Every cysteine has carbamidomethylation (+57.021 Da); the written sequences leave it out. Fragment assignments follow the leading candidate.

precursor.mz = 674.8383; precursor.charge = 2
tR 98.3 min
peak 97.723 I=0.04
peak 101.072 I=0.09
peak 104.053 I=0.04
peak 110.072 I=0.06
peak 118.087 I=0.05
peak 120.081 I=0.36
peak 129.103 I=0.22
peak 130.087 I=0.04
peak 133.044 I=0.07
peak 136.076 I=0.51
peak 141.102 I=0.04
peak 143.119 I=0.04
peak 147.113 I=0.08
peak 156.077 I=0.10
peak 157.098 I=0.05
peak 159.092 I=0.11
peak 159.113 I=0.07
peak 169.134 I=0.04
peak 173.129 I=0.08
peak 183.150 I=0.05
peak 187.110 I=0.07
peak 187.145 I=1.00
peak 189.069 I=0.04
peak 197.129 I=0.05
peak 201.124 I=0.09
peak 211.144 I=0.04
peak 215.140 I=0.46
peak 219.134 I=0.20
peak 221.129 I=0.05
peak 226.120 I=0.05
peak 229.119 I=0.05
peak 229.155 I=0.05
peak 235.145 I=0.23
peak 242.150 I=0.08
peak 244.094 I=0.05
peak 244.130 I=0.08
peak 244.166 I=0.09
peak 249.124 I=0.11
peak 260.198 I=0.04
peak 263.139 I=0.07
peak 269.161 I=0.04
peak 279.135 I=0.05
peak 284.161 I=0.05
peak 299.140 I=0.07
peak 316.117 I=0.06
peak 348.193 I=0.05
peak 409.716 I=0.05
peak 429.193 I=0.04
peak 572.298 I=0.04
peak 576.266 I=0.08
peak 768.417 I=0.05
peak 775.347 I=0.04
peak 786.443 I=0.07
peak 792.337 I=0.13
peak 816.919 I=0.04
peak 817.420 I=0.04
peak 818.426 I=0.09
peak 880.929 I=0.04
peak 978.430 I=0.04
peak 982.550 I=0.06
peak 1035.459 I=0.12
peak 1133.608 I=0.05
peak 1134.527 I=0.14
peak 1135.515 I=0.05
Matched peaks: 187.145 = a2, 215.140 = b2, 120.081 = imm F, 129.103 = int VG-CO, 1134.527 = y10, 792.337 = y6, 1035.459 = y9, 156.077 = y1, 576.266 = y4, 244.130 = int VGS, 187.110 = int SV, 133.044 = imm C(cam), 159.113 = int SV-CO, 110.072 = imm H, 226.120 = int VGS-H2O, 157.098 = int VG, 197.129 = b2-H2O, 429.193 = y3, 978.430 = y8, 269.161 = y2
Hits:
1. TIVGSVSEFCLH - high, 99%
Mods: only the fixed ones
Molecular formula: C59H93N15O19S
Calculated monoisotopic mass: 1347.6493 Da
Error: +9.5 ppm
Bonds covered: 8 of 11
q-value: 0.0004
Source protein: UspA domain-containing protein (NEMVEDRAFT_v1g240837, A7RUT2)
Position in protein: 133-144
Neutral mass: 1347.662 Da
Peptide ends: one end was not made by the enzyme
Order not shown by the fragments: T1-I2, S5-V6, S7-E8

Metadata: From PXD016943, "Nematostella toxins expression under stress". Species sampled: Nematostella vectensis. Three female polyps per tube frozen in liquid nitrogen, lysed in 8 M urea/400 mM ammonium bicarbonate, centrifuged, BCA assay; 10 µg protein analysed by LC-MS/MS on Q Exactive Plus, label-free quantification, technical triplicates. Conditions of this sample: material: whole polyps (3 females pooled); strain: North Carolina population; treatment: control (20 °C, normal conditions). The digesting enzyme was trypsin. MS/MS fragmentation: HCD.